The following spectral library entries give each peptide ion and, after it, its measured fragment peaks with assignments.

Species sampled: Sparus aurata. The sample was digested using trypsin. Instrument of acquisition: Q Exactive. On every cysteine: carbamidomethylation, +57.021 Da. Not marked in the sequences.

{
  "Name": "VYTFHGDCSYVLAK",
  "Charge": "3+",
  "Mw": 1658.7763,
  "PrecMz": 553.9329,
  "m_z": [120.080, 129.102, 130.086, 136.075, 143.117, 147.112, 157.096, 159.112, 175.118, 185.164, 187.107, 187.143, 199.179, 200.138, 201.122, 207.112, 215.138, 218.149, 221.127, 235.107, 235.143, 260.086, 263.137, 292.127, 331.232, 386.181, 575.269, 618.281, 623.814, 670.294, 680.356, 699.326, 765.390, 780.856, 781.357, 817.362, 874.383, 945.419, 1012.472, 1067.418],
  "abundance": [322, 350, 151, 1000, 46, 215, 45, 68, 134, 47, 70, 105, 43, 45, 48, 220, 60, 156, 58, 115, 242, 48, 42, 68, 91, 46, 164, 52, 93, 164, 50, 59, 47, 49, 55, 52, 351, 131, 115, 44],
  "ion": ["imm. F", "y1-H2O", "y1-NH3", "imm. Y", "", "y1", "", "", "", "", "", "", "", "y2-H2O", "y2-NH3", "", "", "y2", "", "", "a2", "", "b2", "", "y3", "internal TFH", "y10^2", "", "", "", "", "y12^2", "", "y13^2", "y13^2 13C", "", "", "", "y9", "b9"]
}
Probability correct: 99%

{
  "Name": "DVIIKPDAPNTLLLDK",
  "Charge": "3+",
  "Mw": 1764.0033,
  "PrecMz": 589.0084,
  "m_z": [129.102, 130.086, 136.075, 147.112, 155.081, 173.091, 183.076, 187.107, 199.180, 215.102, 215.138, 226.081, 226.154, 227.174, 244.092, 244.165, 262.139, 284.123, 294.143, 311.170, 328.185, 339.165, 361.243, 375.222, 385.134, 412.217, 488.306, 489.302, 602.385, 625.315, 662.875, 673.421, 681.857, 750.886, 782.885, 816.480, 820.489, 913.532, 933.575, 1196.648],
  "abundance": [927, 132, 186, 276, 208, 194, 131, 1000, 181, 294, 101, 276, 105, 87, 473, 516, 117, 91, 125, 172, 125, 165, 127, 102, 137, 89, 101, 135, 198, 179, 133, 388, 146, 91, 115, 83, 472, 91, 92, 306],
  "ion": ["y1-H2O", "y1-NH3", "", "y1", "", "", "", "a2", "", "b2", "", "", "", "", "", "", "y2", "internal PDA", "", "", "b3", "", "", "y3", "", "internal KPDA", "y4", "", "", "", "y12^2", "", "", "", "", "y7", "", "y8", "", "y11"]
}
Probability correct: 99%

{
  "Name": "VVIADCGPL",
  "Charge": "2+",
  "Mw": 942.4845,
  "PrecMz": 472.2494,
  "m_z": [70.066, 72.081, 84.045, 84.081, 86.097, 110.071, 115.086, 120.080, 127.086, 129.102, 133.042, 143.081, 147.112, 155.081, 157.133, 159.091, 171.148, 183.148, 185.128, 185.164, 199.143, 201.122, 204.133, 211.143, 213.159, 229.154, 256.164, 282.180, 284.159, 286.175, 300.154, 312.226, 312.670, 390.212, 404.121, 503.295, 517.205, 590.327, 689.394, 802.477],
  "abundance": [693, 418, 30, 37, 1000, 47, 144, 49, 29, 47, 34, 113, 34, 54, 59, 89, 375, 37, 43, 119, 258, 38, 85, 40, 58, 402, 91, 33, 33, 72, 44, 42, 39, 133, 31, 35, 37, 185, 165, 51],
  "ion": ["imm. P", "imm. V", "", "", "imm. L/I", "", "", "", "internal GP-CO", "", "imm. C(cam)", "", "", "internal GP", "internal IA-CO", "", "a2", "", "internal IA", "internal VI-CO", "b2", "", "", "y2-H2O", "internal VI", "y2", "", "", "", "y3", "internal IAD", "b3", "", "", "internal ADCG", "", "", "", "", ""]
}
Probability correct: 99%

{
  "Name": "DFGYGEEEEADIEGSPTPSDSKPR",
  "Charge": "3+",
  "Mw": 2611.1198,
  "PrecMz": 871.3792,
  "m_z": [181.096, 187.070, 193.096, 197.127, 199.106, 204.086, 226.118, 235.107, 243.133, 259.091, 263.102, 272.170, 316.113, 320.123, 393.707, 487.296, 516.252, 693.320, 710.343, 786.407, 806.387, 849.437, 864.455, 865.461, 907.920, 979.162, 984.507, 1019.547, 1031.497, 1065.473, 1071.539, 1128.557, 1175.513, 1176.016, 1257.600, 1370.685, 1394.690, 1487.695, 1556.737, 1598.770],
  "abundance": [82, 121, 131, 86, 99, 386, 101, 1000, 87, 93, 429, 134, 117, 494, 203, 230, 83, 113, 131, 436, 99, 100, 192, 198, 83, 88, 564, 92, 312, 243, 135, 421, 125, 214, 386, 112, 89, 99, 84, 113],
  "ion": ["internal PT-H2O", "internal GE", "", "", "internal PT", "", "", "a2", "internal IE", "internal EE", "b2", "y2", "internal GEE", "b3", "y7^2", "y4", "", "", "", "y7", "", "", "", "", "y17^2", "", "y9", "", "", "y20^2", "y10", "y11", "y22^2", "y22^2 13C", "y12", "y13", "", "", "y15", ""]
}
Probability correct: 99%